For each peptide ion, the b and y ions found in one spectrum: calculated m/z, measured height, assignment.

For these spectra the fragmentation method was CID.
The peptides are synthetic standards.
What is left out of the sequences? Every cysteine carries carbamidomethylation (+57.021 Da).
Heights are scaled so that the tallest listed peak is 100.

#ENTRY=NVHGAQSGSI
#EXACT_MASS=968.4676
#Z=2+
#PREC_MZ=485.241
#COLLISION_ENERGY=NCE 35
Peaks
408.199 (rel. int. 100) [b4+];
419.694 (rel. int. 89) [b9++];
838.380 (rel. int. 43) [b9+];
363.187 (rel. int. 31) [y4+];
479.236 (rel. int. 31) [b5+];
607.295 (rel. int. 30) [b6+];
428.220 (rel. int. 20) [y9++];
751.348 (rel. int. 17) [b8+];
376.178 (rel. int. 15) [b8++];
694.327 (rel. int. 15) [b7+];
219.134 (rel. int. 13) [y2+];
276.155 (rel. int. 7) [y3+];
756.363 (rel. int. 7) [y8+];
214.119 (rel. int. 6) [b2+];
855.432 (rel. int. 6) [y9+];
240.122 (rel. int. 4) [b5++]
$$$$

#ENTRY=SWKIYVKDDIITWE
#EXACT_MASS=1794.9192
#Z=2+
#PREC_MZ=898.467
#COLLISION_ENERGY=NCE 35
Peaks
1361.746 (rel. int. 100) [b11+];
824.940 (rel. int. 84) [b13++];
777.429 (rel. int. 46) [b6+];
1019.504 (rel. int. 46) [y8+];
1462.794 (rel. int. 43) [b12+];
1281.636 (rel. int. 41) [y10+];
1248.662 (rel. int. 36) [b10+];
761.911 (rel. int. 32) [y12++];
515.298 (rel. int. 27) [b4+];
1118.573 (rel. int. 24) [y9+];
1394.720 (rel. int. 24) [y11+];
678.361 (rel. int. 21) [b5+];
1020.551 (rel. int. 21) [b8+];
334.140 (rel. int. 19) [y2+];
854.951 (rel. int. 17) [y13++];
1135.578 (rel. int. 17) [b9+];
435.187 (rel. int. 15) [y3+];
731.901 (rel. int. 14) [b12++];
776.383 (rel. int. 10) [y6+];
681.377 (rel. int. 8) [b11++];
548.271 (rel. int. 7) [y4+];
402.214 (rel. int. 6) [b3+];
624.835 (rel. int. 6) [b10++];
661.356 (rel. int. 6) [y5+];
697.864 (rel. int. 6) [y11++];
559.790 (rel. int. 4) [y9++];
274.119 (rel. int. 3) [b2+];
568.293 (rel. int. 3) [b9++];
641.322 (rel. int. 3) [y10++];
905.524 (rel. int. 3) [b7+];
510.779 (rel. int. 2) [b8++];
1522.815 (rel. int. 2) [y12+];
453.266 (rel. int. 1) [b7++]
$$$$

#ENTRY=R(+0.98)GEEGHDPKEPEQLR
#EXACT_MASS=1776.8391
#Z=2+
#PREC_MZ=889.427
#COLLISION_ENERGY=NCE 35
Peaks
810.884 (rel. int. 100) [y14++];
996.547 (rel. int. 78) [y8+];
782.306 (rel. int. 33) [b7+];
642.357 (rel. int. 13) [y5+];
624.820 (rel. int. 8) [y10++];
717.852 (rel. int. 4) [y12++];
653.331 (rel. int. 3) [y11++];
802.371 (rel. int. 3) [b14++];
1111.574 (rel. int. 3) [y9+];
1305.655 (rel. int. 3) [y11+];
771.400 (rel. int. 2) [y6+];
1136.497 (rel. int. 2) [b10+];
416.262 (rel. int. 1) [y3+];
667.279 (rel. int. 1) [b6+]
$$$$

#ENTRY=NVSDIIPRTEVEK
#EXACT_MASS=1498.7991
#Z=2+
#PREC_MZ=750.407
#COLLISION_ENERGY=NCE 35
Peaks
858.468 (rel. int. 100) [y7+];
643.851 (rel. int. 36) [y11++];
1286.695 (rel. int. 36) [y11+];
971.552 (rel. int. 34) [y8+];
542.822 (rel. int. 19) [y9++];
529.262 (rel. int. 18) [b5+];
1084.636 (rel. int. 17) [y9+];
1224.658 (rel. int. 14) [b11+];
1125.590 (rel. int. 13) [b10+];
1353.701 (rel. int. 13) [b12+];
416.178 (rel. int. 12) [b4+];
642.346 (rel. int. 11) [b6+];
1199.663 (rel. int. 10) [y10+];
693.385 (rel. int. 9) [y12++];
375.224 (rel. int. 5) [y3+];
600.335 (rel. int. 5) [y10++];
605.314 (rel. int. 4) [y5+];
276.155 (rel. int. 3) [y2+];
429.738 (rel. int. 3) [y7++];
761.415 (rel. int. 3) [y6+];
214.119 (rel. int. 2) [b2+];
486.280 (rel. int. 2) [y8++];
895.500 (rel. int. 2) [b8+];
301.151 (rel. int. 1) [b3+];
381.211 (rel. int. 1) [y6++];
504.266 (rel. int. 1) [y4+];
677.354 (rel. int. 1) [b12++];
996.547 (rel. int. 1) [b9+]
$$$$

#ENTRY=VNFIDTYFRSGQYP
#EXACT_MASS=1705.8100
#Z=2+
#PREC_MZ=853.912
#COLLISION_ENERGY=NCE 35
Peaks
1233.553 (rel. int. 100) [y10+];
707.347 (rel. int. 96) [y6+];
1017.479 (rel. int. 61) [y8+];
1118.526 (rel. int. 51) [y9+];
361.187 (rel. int. 32) [b3+];
1000.477 (rel. int. 32) [b8+];
1346.638 (rel. int. 26) [y11+];
747.357 (rel. int. 18) [y12++];
690.346 (rel. int. 17) [b6+];
474.271 (rel. int. 15) [b4+];
589.298 (rel. int. 15) [b5+];
1493.706 (rel. int. 9) [y12+];
673.822 (rel. int. 7) [y11++];
804.378 (rel. int. 5) [y13++];
622.309 (rel. int. 3) [b10++];
796.381 (rel. int. 3) [b13++];
650.820 (rel. int. 2) [b11++];
559.767 (rel. int. 1) [y9++]
$$$$

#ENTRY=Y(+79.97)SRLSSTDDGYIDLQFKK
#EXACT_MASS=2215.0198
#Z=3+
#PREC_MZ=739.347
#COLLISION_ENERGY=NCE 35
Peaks
721.862 (rel. int. 100) [y12++];
778.446 (rel. int. 26) [y6+];
663.419 (rel. int. 24) [y5+];
556.311 (rel. int. 21) [y9++];
891.530 (rel. int. 21) [y7+];
550.335 (rel. int. 18) [y4+];
613.824 (rel. int. 14) [y10++];
1105.420 (rel. int. 13) [b9+];
1162.441 (rel. int. 13) [b10+];
987.002 (rel. int. 12) [y17++];
990.393 (rel. int. 12) [b8+];
687.286 (rel. int. 10) [b5+];
1035.464 (rel. int. 10) [b17++];
581.724 (rel. int. 9) [b10++];
600.254 (rel. int. 9) [b4+];
446.269 (rel. int. 8) [y7++];
719.798 (rel. int. 8) [b12++];
1054.593 (rel. int. 8) [y8+];
1111.615 (rel. int. 8) [y9+];
1325.505 (rel. int. 8) [b11+];
553.214 (rel. int. 6) [b9++];
777.311 (rel. int. 6) [b13++];
971.417 (rel. int. 6) [b16++];
422.276 (rel. int. 5) [y3+];
808.894 (rel. int. 5) [y14++];
244.089 (rel. int. 4) [b3++];
331.069 (rel. int. 4) [b2+];
332.213 (rel. int. 4) [y5++];
389.727 (rel. int. 4) [y6++];
487.170 (rel. int. 4) [b3+];
495.700 (rel. int. 4) [b8++];
671.338 (rel. int. 4) [y11++];
774.318 (rel. int. 4) [b6+];
833.853 (rel. int. 4) [b14++];
865.436 (rel. int. 4) [y15++];
875.366 (rel. int. 4) [b7+];
438.187 (rel. int. 3) [b7++];
943.486 (rel. int. 3) [y16++];
765.378 (rel. int. 2) [y13++];
897.883 (rel. int. 2) [b15++];
1553.616 (rel. int. 2) [b13+];
275.208 (rel. int. 1) [y2+];
387.663 (rel. int. 1) [b6++];
1226.642 (rel. int. 1) [y10+];
1341.668 (rel. int. 1) [y11+];
1438.589 (rel. int. 1) [b12+]
$$$$

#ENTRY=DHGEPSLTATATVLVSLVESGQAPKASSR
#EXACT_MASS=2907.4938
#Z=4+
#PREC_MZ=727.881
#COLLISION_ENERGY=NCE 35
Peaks
814.952 (rel. int. 100) [y16++];
708.876 (rel. int. 88) [y14++];
758.410 (rel. int. 76) [y15++];
915.010 (rel. int. 53) [y18++];
608.818 (rel. int. 48) [y12++];
665.360 (rel. int. 48) [y13++];
559.283 (rel. int. 32) [y11++];
697.352 (rel. int. 25) [b14++];
864.486 (rel. int. 25) [y17++];
837.374 (rel. int. 21) [b8+];
494.762 (rel. int. 20) [y10++];
451.246 (rel. int. 19) [y9++];
623.242 (rel. int. 19) [b6+];
640.810 (rel. int. 17) [b13++];
746.886 (rel. int. 17) [b15++];
896.478 (rel. int. 16) [b18++];
1001.052 (rel. int. 15) [y20++];
790.402 (rel. int. 14) [b16++];
950.529 (rel. int. 14) [y19++];
591.275 (rel. int. 12) [b12++];
358.706 (rel. int. 11) [y7++];
1004.515 (rel. int. 11) [b20++];
716.405 (rel. int. 10) [y7+];
667.704 (rel. int. 9) [y20+++];
844.464 (rel. int. 9) [y8+];
505.233 (rel. int. 8) [b10++];
645.368 (rel. int. 8) [y6+];
791.771 (rel. int. 8) [y24+++];
846.944 (rel. int. 8) [b17++];
908.411 (rel. int. 8) [b9+];
691.383 (rel. int. 7) [y21+++];
867.136 (rel. int. 7) [y26+++];
960.999 (rel. int. 7) [b19++];
736.326 (rel. int. 6) [b7+];
824.122 (rel. int. 6) [y25+++];
454.709 (rel. int. 5) [b9++];
901.485 (rel. int. 5) [y9+];
1097.055 (rel. int. 5) [b22++];
323.188 (rel. int. 4) [y6++];
419.190 (rel. int. 4) [b8++];
439.157 (rel. int. 4) [b4+];
762.760 (rel. int. 4) [y23+++];
830.434 (rel. int. 4) [b25+++];
883.124 (rel. int. 4) [b27+++];
886.143 (rel. int. 4) [y27+++];
912.135 (rel. int. 4) [b28+++];
931.830 (rel. int. 4) [y28+++];
1132.574 (rel. int. 4) [b23++];
420.220 (rel. int. 3) [y4+];
540.751 (rel. int. 3) [b11++];
548.315 (rel. int. 3) [y5+];
634.021 (rel. int. 3) [y19+++];
1009.458 (rel. int. 3) [b10+];
1036.571 (rel. int. 3) [y21++];
1080.496 (rel. int. 3) [b11+];
274.661 (rel. int. 2) [y5++];
373.191 (rel. int. 2) [y11+++];
422.735 (rel. int. 2) [y8++];
505.942 (rel. int. 2) [y15+++];
536.210 (rel. int. 2) [b5+];
543.637 (rel. int. 2) [y16+++];
854.113 (rel. int. 2) [b26+++];
988.517 (rel. int. 2) [y10+];
1033.026 (rel. int. 2) [b21++];
1087.095 (rel. int. 2) [y22++];
1181.543 (rel. int. 2) [b12+];
253.093 (rel. int. 1) [b2+];
310.115 (rel. int. 1) [b3+];
312.125 (rel. int. 1) [b6++];
349.183 (rel. int. 1) [y3+];
443.909 (rel. int. 1) [y13+++];
576.660 (rel. int. 1) [y17+++];
1280.612 (rel. int. 1) [b13+]
$$$$

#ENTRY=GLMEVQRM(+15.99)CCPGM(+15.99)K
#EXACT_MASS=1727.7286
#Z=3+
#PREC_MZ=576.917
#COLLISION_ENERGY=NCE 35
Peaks
779.819 (rel. int. 100) [y12++];
714.299 (rel. int. 59) [y11++];
649.777 (rel. int. 36) [y10++];
600.243 (rel. int. 30) [y9++];
536.214 (rel. int. 21) [y8++];
768.284 (rel. int. 14) [y6+];
448.222 (rel. int. 11) [y4+];
641.264 (rel. int. 10) [b10++];
530.264 (rel. int. 8) [b5+];
791.819 (rel. int. 6) [b13++];
407.716 (rel. int. 5) [b7++];
561.249 (rel. int. 5) [b9++];
431.196 (rel. int. 4) [b4+];
481.233 (rel. int. 4) [b8++];
658.323 (rel. int. 4) [b6+];
294.148 (rel. int. 3) [y2+];
302.153 (rel. int. 3) [b3+];
384.646 (rel. int. 3) [y6++];
608.253 (rel. int. 3) [y5+];
915.319 (rel. int. 2) [y7+];
171.113 (rel. int. 1) [b2+]
$$$$